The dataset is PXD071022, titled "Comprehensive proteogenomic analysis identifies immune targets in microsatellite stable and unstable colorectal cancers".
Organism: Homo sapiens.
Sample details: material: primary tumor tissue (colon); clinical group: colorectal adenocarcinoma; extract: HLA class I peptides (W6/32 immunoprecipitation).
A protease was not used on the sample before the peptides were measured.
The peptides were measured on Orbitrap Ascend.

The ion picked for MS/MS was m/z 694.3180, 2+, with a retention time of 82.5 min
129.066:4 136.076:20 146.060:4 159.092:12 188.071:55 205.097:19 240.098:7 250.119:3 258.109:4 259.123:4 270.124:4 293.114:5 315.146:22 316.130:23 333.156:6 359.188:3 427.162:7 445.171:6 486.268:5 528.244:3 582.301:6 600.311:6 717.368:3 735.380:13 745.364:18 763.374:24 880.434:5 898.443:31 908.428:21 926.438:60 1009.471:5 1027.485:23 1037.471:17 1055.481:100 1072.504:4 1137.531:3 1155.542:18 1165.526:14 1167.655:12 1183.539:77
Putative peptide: ESLRNYYEQW
Reliability: confident
Mods: none
Chemical formula: C63H86N16O20
Matched intensity: 83%
Bonds covered: 6 of 9
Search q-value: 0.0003
Source protein: Heterogeneous nuclear ribonucleoproteins A2/B1 (HNRNPA2B1, P22626)
Residues: 35-44
Neutral mass: 1386.621 Da
Order taken from the database: E1-R4
Peak labels: 1055.481 [b8] | 1183.539 [b9] | 926.438 [b7] | 898.443 [a7] | 763.374 [b6] | 316.130 [y2-NH3] | 1027.485 [a8] | 315.146 [y2-H2O] | 908.428 [b7-H2O] | 136.076 [Y immonium] | 205.097 [y1] | 745.364 [b6-H2O] | 1155.542 [a9] | 1037.471 [b8-H2O] | 1165.526 [b9-H2O] | 735.380 [a6] | 159.092 [W immonium] | 240.098 [int(EQ-H2O)] | 333.156 [y2] | 582.301 [b5-H2O] | 600.311 [b5] | 445.171 [y3-NH3] | 293.114 [int(YE)] | 486.268 [b4] | 258.109 [int(EQ)] | 528.244 [b8^2]